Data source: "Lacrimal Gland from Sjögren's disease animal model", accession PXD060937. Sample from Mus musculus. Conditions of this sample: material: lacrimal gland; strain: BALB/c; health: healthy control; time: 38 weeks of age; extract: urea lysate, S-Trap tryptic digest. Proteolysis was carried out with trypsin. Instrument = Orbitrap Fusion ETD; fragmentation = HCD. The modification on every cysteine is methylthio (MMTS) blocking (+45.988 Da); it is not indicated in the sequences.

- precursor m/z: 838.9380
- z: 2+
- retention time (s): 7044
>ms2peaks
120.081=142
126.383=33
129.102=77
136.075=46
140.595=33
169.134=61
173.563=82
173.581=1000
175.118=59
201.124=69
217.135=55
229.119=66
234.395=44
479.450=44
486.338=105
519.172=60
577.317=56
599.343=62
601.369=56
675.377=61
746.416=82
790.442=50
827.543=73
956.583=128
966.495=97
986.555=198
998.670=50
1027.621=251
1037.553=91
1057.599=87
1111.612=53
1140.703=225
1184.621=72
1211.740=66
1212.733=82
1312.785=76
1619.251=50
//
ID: SCQTALAEILDVLVR
Reliability: 99%
Error: -1.4 ppm
Share of listed intensity explained: 30%
Bonds covered: 9 of 14
Protein: Isoleucine--tRNA ligase, mitochondrial (Iars2, Q8BIJ6)
Residues: 818-832
Organism: Mus musculus
Stretches of unproven order: S1-Q3, V12-V14
Ion assignments:
175.118	y1
486.338	y4
519.172	b5-H2O
601.369	y5
827.543	y7
956.583	y8
1027.621	y9
1140.703	y10
1211.740	y11
1212.733	y11 iso1
1312.785	y12